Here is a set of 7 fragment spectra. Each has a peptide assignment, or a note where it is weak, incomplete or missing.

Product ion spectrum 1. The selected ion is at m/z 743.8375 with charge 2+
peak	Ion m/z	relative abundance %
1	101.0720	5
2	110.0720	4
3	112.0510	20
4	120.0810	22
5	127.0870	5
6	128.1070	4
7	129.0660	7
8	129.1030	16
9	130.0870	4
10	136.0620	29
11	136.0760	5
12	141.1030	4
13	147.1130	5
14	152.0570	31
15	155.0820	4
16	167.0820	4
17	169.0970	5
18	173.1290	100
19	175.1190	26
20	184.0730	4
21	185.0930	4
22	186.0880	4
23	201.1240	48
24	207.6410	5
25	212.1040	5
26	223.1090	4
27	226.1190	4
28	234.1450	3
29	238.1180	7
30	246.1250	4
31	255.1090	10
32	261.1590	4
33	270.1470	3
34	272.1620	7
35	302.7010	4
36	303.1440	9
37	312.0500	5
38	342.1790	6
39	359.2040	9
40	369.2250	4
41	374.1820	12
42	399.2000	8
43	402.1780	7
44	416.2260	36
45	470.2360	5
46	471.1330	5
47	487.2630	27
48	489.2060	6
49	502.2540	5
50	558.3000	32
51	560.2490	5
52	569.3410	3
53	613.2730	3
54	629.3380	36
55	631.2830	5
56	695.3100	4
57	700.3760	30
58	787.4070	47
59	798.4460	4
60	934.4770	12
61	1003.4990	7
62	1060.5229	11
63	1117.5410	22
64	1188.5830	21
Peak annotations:
- y(1) +R, 175.1190
- y(3) +PS, 359.2040
- y(4) +G, 416.2260
- y(5) +A, 487.2630
- y(6) +A, 558.3000
- y(7) +A, 629.3380
- y(8) +A, 700.3760
- y(9) +S, 787.4070
- y(10) +F, 934.4770
- b(2) +SI, 201.1240
- b(3) +A, 272.1620
- y(3)-NH3, 342.1790
- y(4)-NH3, 399.2000
- y(5)-NH3, 470.2360
- y(11)-H3PO4, 1003.4990
- y(11)-H3PO4^2, 502.2540
- y(12)-H3PO4, 1060.5229
- y(13)-H3PO4, 1117.5410
- y(14)-H3PO4, 1188.5830
- a(2), 173.1290
- internal AG-CO, 101.0720
- internal GP-CO, 127.0870
- internal AG, 129.0660
- internal GP, 155.0820
- internal PS-H2O, 167.0820
- internal PS, 185.0930
- internal AGG, 186.0880
- internal AGP, 226.1190
- immonium F, 120.0810
Interpretation: SIAGGS(ph)FSAAAAGPSR
How sure: 99%
Modifications: phosphorylation on S6 | Molecular formula: C59H96N19O24P | Backbone bonds with an ion: 11 of 15 | Protein: GAT domain-containing protein (NCU01927, V5IQM5) | Position in protein: 409-424 | Protein's organism: Neurospora crassa

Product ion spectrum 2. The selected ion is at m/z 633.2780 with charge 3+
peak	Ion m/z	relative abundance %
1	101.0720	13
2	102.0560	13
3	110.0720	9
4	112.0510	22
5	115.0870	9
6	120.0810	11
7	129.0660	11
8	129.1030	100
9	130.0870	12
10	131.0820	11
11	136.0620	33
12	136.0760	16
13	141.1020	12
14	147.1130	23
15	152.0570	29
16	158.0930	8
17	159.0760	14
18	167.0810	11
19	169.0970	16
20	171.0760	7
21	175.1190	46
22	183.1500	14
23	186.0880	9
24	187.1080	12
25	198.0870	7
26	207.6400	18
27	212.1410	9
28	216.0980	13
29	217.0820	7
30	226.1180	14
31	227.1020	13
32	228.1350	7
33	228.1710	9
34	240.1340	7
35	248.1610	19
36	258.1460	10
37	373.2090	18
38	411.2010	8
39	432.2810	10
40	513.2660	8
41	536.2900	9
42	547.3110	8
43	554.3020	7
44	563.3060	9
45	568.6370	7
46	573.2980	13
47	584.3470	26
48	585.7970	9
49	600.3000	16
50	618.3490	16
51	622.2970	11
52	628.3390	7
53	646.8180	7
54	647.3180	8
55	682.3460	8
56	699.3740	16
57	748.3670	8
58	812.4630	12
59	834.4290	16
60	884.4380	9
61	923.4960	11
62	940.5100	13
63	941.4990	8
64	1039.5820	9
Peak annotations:
- y(1) +K, 147.1130
- y(2) +T, 248.1610
- y(4) +AL, 432.2810
- y(5) +D, 547.3110
- y(6) +A, 618.3490
- y(8) +SE, 834.4290
- b(2) +TN, 216.0980
- y(1)-H2O, 129.1030
- y(1)-NH3, 130.0870
- y(4)-H2O^2, 207.6400
- b(2)-H2O, 198.0870
- immonium E, 102.0560
Interpretation: TNGET(ph)PAANGASEADALTK
How sure: 85%
Modifications: phosphorylation on T5 | Molecular formula: C73H121N22O35P | Backbone bonds with an ion: 7 of 18 | Protein: RSC complex subunit (NCU08003, Q7SAN7) | Position in protein: 303-321 | Protein's organism: Neurospora crassa

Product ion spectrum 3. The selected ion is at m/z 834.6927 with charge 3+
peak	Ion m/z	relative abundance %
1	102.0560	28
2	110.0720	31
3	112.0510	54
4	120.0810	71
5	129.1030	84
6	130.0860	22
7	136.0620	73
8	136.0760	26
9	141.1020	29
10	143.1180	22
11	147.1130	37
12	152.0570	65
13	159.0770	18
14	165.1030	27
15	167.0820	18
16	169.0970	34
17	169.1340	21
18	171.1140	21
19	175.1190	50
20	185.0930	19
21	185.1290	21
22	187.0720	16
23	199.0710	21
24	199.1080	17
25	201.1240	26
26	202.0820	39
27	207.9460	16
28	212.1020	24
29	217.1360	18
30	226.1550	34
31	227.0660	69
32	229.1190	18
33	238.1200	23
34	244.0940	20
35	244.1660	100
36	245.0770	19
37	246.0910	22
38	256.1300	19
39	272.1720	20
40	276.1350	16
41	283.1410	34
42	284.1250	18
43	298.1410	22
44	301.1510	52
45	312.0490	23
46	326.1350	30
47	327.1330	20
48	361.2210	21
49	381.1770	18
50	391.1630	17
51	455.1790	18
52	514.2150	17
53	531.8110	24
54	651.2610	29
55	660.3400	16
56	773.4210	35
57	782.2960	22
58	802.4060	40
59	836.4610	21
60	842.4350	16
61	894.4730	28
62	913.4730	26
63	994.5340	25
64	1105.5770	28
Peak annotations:
- y(1) +R, 175.1190
- y(3) +VS, 361.2210
- y(8), 894.4730
- y(10) +PN, 1105.5770
- b(2) +NS, 202.0820
- b(3) +V, 301.1510
- b(3)-H2O, 283.1410
- b(3)-NH3, 284.1250
- immonium H, 110.0720
- immonium Y, 136.0760
Interpretation: NSVLSNYSS(ph)PST(ph)PNPAHLDVSR
How sure: 20%
Lower-ranked matches: NSVLSNYS(ph)S(ph)PSTPNPAHLDVSR - 10%; NSVLSNYSSPS(ph)T(ph)PNPAHLDVSR - 10%; NSVLSNYSS(ph)PS(ph)TPNPAHLDVSR - 10%
The peaks do not settle the modification site.

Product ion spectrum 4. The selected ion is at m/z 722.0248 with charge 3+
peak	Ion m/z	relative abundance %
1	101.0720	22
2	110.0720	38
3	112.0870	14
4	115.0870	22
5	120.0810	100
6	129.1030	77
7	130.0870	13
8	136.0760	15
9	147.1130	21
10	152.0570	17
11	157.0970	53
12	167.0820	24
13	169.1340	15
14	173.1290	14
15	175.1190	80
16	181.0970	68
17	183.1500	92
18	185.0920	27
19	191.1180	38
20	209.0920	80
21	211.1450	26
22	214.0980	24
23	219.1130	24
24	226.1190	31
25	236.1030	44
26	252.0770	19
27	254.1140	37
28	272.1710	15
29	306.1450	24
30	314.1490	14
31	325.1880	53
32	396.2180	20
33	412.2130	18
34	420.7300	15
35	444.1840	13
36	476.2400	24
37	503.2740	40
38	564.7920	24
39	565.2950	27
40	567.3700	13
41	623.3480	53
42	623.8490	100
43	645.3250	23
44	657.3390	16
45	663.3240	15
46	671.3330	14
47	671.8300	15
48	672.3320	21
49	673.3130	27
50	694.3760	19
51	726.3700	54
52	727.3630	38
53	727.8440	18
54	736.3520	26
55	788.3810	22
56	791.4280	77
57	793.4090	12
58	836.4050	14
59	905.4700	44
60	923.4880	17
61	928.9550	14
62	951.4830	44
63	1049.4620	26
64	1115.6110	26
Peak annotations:
- y(1) +K, 147.1130
- y(7), 694.3760
- y(8) +P, 791.4280
- y(8)^2, 396.2180
- y(9) +N, 905.4700
- y(11) +PI, 1115.6110
- b(2) +FA, 219.1130
- b(4) +QR, 503.2740
- b(9), 1049.4620
- y(1)-H2O, 129.1030
- y(1)-NH3, 130.0870
- b(7)-H3PO4, 726.3700
- b(8)-H3PO4^2, 412.2130
- b(9)-H3PO4, 951.4830
- b(9)-H3PO4^2, 476.2400
- a(2), 191.1180
- internal PIN, 325.1880
- immonium Q, 101.0720
- immonium R-NH3, 112.0870
- immonium F, 120.0810
Interpretation: FAQRPGS(ph)PQPINPGSSSTKK
How sure: 99%
Modifications: phosphorylation on S7 | Molecular formula: C90H147N28O32P | Backbone bonds with an ion: 7 of 19 | Protein: histidine kinase (NCU01823, Q7RWB9) | Position in protein: 2388-2407 | Protein's organism: Neurospora crassa

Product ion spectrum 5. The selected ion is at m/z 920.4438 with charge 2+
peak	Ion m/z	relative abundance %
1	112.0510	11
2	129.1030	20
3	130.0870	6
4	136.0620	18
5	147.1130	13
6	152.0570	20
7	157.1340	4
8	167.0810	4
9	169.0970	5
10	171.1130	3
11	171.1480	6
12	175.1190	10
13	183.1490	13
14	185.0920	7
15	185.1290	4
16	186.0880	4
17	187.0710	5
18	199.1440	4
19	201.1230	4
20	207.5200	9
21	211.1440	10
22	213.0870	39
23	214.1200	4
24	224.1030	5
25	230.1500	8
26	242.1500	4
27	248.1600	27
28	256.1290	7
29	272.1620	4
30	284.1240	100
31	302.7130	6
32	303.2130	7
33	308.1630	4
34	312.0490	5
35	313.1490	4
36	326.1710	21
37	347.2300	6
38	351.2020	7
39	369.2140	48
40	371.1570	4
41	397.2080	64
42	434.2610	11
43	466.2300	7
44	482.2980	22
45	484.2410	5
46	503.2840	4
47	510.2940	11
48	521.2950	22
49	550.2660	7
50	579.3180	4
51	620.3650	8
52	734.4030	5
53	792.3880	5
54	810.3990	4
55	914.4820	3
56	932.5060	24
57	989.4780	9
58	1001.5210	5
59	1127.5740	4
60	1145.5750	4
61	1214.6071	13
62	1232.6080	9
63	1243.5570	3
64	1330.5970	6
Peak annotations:
- y(1) +K, 147.1130
- y(2) +T, 248.1600
- y(3) +V, 347.2300
- y(4) +S, 434.2610
- y(5) +S, 521.2950
- y(6) +V, 620.3650
- y(7) +N, 734.4030
- y(9) +PT, 932.5060
- y(12) +GSS(ph), 1243.5570
- y(13) +S, 1330.5970
- b(2) +IP, 211.1440
- b(3) +D, 326.1710
- b(4) +A, 397.2080
- b(5) +I, 510.2940
- y(1)-H2O, 129.1030
- y(1)-NH3, 130.0870
- y(2)-H2O, 230.1500
- y(5)-H2O, 503.2840
- y(10)-H3PO4, 1001.5210
- y(12)-H3PO4, 1145.5750
- y(13)-H3PO4, 1232.6080
- b(3)-H2O, 308.1630
- b(6)-H2O, 579.3180
- b(9)-H3PO4, 810.3990
- a(2), 183.1490
- a(4), 369.2140
- a(5), 482.2980
- internal AI-CO, 157.1340
- internal PD-CO, 185.0920
- internal AI, 185.1290
- internal DA, 187.0710
- internal IS, 201.1230
- internal PD, 213.0870
- internal NV, 214.1200
- internal AIS, 272.1620
- internal PDA, 284.1240
- internal PTN, 313.1490
- internal PDAIS, 484.2410
Interpretation: IPDAISGSS(ph)PTNVSSVTK
How sure: 90%
Lower-ranked matches: IPDAISGS(ph)SPTNVSSVTK - 5%
The peaks do not settle the modification site.
Modifications: phosphorylation on S9 | Molecular formula: C74H127N20O32P | Backbone bonds with an ion: 13 of 17 | Protein: Restriction of telomere capping protein 4 (NCU08376, Q7SGN9) | Position in protein: 199-216 | Protein's organism: Neurospora crassa

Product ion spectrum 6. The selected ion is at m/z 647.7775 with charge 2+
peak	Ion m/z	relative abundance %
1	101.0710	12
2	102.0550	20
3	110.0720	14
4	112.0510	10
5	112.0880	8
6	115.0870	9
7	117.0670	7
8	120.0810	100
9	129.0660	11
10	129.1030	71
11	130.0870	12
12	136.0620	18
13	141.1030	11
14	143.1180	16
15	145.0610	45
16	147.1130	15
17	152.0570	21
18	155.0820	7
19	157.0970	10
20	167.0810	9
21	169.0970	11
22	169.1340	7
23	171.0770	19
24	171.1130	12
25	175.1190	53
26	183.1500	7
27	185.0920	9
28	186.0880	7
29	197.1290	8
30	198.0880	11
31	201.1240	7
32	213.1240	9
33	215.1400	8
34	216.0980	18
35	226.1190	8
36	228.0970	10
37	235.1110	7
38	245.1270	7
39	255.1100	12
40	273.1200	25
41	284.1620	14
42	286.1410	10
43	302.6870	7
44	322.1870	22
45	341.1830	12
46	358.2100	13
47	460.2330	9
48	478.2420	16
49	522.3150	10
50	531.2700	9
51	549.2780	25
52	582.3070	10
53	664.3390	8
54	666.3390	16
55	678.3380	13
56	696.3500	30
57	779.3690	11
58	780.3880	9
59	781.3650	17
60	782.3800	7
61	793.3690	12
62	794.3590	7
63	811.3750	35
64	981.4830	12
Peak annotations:
- y(1) +R, 175.1190
- y(2) +F, 322.1870
- b(2) +SG, 145.0610
- b(3) +A, 216.0980
- b(4) +G, 273.1200
- y(4)-H3PO4, 478.2420
- y(5)-H3PO4, 549.2780
- y(6)-H3PO4, 696.3500
- y(7)-H3PO4, 811.3750
- y(9)-H3PO4, 981.4830
- b(3)-H2O, 198.0880
- b(4)-H2O, 255.1100
- a(2), 117.0670
- a(4), 245.1270
- internal GA-CO, 101.0710
- internal GA, 129.0660
- internal GL-CO, 143.1180
- internal GL, 171.1130
- internal GAG, 186.0880
- internal GLD, 286.1410
- immonium R-NH3, 112.0880
- immonium F, 120.0810
Interpretation: SGAGLDFASS(ph)FR
How sure: 60%
Lower-ranked matches: SGAGLDFAS(ph)SFR - 40%
The peaks do not settle the modification site.
Protein: MATE efflux family protein (NCU07720, Q7S8R9) | Position in protein: 13-24 | Protein's organism: Neurospora crassa

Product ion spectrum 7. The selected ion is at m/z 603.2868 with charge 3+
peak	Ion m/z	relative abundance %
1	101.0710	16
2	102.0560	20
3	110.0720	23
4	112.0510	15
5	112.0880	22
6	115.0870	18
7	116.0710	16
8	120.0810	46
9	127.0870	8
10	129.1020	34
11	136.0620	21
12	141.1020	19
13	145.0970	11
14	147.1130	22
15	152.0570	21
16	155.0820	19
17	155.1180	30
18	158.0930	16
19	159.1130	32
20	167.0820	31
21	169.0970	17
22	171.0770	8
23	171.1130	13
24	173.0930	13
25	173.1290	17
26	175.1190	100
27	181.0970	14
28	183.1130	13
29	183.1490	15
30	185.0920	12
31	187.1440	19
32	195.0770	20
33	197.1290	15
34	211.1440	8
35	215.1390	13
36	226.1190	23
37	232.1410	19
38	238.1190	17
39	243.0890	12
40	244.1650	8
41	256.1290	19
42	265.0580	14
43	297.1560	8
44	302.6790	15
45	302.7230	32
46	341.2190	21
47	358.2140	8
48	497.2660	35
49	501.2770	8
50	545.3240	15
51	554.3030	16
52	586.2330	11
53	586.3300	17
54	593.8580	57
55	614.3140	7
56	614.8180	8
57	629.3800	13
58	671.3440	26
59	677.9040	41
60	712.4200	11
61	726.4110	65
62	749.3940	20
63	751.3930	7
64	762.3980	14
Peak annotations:
- y(1) +R, 175.1190
- y(2) +G, 232.1410
- y(3)^2 +E, 181.0970
- y(9)^2, 497.2660
- y(11)^2 +SF, 614.3140
- y(12)^2 +N, 671.3440
- y(1)-NH3, 158.0930
- y(7)-NH3, 751.3930
- y(14)-H2O^2, 762.3980
- b(2)-H3PO4, 169.0970
- b(3)-H3PO4, 256.1290
- immonium Q, 101.0710
- immonium E, 102.0560
- immonium R-NH3, 112.0880
- immonium F, 120.0810
- y(11)^2 13C, 614.8180
Interpretation: S(ph)VSINSFPQPPRGEGR
How sure: 55%
Lower-ranked matches: SVS(ph)INSFPQPPRGEGR - 45%
The peaks do not settle the modification site.
Protein: Kinesin-like protein KIP2 (NCU02626, Q7SDI4) | Position in protein: 93-108 | Protein's organism: Neurospora crassa

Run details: The sample analysed here came from Neurospora crassa. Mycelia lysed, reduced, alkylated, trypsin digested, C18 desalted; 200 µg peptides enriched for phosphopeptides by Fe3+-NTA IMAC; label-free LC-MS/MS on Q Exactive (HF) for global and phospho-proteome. enzyme=trypsin.